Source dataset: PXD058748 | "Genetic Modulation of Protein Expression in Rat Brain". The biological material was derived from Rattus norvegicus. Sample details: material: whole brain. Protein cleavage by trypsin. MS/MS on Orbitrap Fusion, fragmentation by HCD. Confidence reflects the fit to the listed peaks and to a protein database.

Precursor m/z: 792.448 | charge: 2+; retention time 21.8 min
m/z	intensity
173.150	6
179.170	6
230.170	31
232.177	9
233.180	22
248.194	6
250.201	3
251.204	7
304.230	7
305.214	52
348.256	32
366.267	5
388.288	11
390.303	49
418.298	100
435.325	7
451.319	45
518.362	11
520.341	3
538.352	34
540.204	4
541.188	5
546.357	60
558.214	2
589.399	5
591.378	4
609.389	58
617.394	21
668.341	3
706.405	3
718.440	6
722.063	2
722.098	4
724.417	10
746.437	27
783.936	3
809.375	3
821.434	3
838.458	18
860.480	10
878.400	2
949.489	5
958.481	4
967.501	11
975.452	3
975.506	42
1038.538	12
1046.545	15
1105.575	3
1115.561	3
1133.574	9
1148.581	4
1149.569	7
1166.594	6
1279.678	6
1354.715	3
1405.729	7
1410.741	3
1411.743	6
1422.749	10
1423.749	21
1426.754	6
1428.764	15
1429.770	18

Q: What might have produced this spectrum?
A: [TMTpro]-LQAENDASK[TMTpro]
P(correct): 99%
Competing matches: n/a

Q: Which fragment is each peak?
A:
451.319	y1
538.352	y2
609.389	y3
724.417	y4
838.458	y5
967.501	y6
1038.538	y7
1166.594	y8
418.298	b1
546.357	b2
617.394	b3
746.437	b4
860.480	b5
975.506	b6
1046.545	b7
1133.574	b8
520.341	y2-H2O
591.378	y3-H2O
706.405	y4-H2O
821.434	y5-NH3
949.489	y6-H2O
1148.581	y8-H2O
1149.569	y8-NH3
958.481	b6-NH3
1115.561	b8-H2O
390.303	a1
518.362	a2
589.399	a3
718.440	a4
1105.575	a8
783.936	parent-NH3²⁺
305.214	cleaved tag

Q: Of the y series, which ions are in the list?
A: y1, y2, y3, y4, y5, y6, y7 and y8.

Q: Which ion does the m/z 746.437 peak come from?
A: The ion b4 gives the peak at m/z 746.437; it corresponds to the first 4 residues (LQAE), charge 1+.

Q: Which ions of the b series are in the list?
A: b1, b2, b3, b4, b5, b6, b7 and b8.

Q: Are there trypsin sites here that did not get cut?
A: No.